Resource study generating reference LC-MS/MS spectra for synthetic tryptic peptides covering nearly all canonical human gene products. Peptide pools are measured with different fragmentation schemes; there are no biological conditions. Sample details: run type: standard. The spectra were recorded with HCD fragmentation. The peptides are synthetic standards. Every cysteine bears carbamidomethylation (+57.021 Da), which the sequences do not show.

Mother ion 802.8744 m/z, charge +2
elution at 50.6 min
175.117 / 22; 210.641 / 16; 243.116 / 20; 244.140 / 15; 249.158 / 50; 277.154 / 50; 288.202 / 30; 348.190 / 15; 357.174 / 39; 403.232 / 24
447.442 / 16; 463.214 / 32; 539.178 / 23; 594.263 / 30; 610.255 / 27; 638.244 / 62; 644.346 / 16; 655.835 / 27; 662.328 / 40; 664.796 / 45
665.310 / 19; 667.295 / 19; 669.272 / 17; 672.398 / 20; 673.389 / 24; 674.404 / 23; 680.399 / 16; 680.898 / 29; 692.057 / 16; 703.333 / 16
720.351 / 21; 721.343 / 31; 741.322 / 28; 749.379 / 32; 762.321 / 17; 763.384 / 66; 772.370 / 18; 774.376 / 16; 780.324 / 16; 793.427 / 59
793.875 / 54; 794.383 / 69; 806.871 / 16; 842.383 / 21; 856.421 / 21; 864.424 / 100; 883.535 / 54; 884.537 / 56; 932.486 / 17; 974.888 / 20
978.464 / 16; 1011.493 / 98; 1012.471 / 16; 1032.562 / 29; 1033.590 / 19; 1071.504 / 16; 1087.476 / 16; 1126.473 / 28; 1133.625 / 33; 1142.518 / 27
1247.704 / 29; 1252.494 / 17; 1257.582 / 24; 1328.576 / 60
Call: YLADMFTTCVDIR (secure, 99%)
Modified residues: only the fixed ones | Elemental formula: C70H109N17O22S2 | Theoretical neutral mass: 1603.7375 Da | Cleavages seen: 11 of 12 | Measured neutral mass: 1603.734 Da | Order taken from the database: C9-V10
What each peak is: y1 at 175.117 | y2 at 288.202 | y3 at 403.232 | y5 at 662.328 | y6 at 763.384 | y7 at 864.424 | y8 at 1011.493 | y9 at 1142.518 | y10 at 1257.582 | y11 at 1328.576 | y11++ at 664.796 | y12++ at 721.343 | b2 at 277.154 | b3 at 348.190 | b4 at 463.214 | b5 at 594.263 | b6 at 741.322 | b7 at 842.383 | a2 at 249.158 | prec-H2O++ at 793.875 | prec-H2O++ M+1 at 794.383